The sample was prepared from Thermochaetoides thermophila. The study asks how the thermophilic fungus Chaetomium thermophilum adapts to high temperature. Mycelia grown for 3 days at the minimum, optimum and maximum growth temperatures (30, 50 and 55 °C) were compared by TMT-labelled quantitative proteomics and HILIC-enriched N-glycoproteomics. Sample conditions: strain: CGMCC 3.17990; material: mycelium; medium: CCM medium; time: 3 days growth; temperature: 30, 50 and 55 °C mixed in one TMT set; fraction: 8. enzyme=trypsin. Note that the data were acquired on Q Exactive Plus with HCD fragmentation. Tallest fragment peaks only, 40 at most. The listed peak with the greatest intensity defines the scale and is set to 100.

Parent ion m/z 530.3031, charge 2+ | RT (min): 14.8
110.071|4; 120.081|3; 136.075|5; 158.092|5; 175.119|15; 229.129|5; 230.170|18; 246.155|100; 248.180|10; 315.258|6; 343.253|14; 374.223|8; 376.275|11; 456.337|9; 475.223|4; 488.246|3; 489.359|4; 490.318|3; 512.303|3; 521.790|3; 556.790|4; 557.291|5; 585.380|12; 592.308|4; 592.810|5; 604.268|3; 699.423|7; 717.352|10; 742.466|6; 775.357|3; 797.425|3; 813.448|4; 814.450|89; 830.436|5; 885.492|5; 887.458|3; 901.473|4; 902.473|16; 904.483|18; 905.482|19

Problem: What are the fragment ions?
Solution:
175.119 → y(1)
246.155 → y(2)
475.223 → y(4)
604.268 → y(5)
717.352 → y(6)
343.253 → b(1)
456.337 → b(2)
585.380 → b(3)
699.423 → b(4)
814.450 → b(5)
885.492 → b(6)
158.092 → y(1)-NH3
229.129 → y(2)-NH3
797.425 → b(5)-NH3
315.258 → a(1)
521.790 → precursor-NH3 2+
230.170 → cleaved tag

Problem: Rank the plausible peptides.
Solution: [+229.1629]-LLENDAR
How sure: 99%

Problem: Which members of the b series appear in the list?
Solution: b1, b2, b3, b4, b5 and b6.

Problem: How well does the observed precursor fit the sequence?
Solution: m/z (calc) = 530.3034; error = -0.6 ppm.

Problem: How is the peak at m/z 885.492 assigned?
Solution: That peak, m/z 885.492, is b(6): the first 6 residues (LLENDA), charge 1+.

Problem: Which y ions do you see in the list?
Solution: y1, y2, y4, y5 and y6.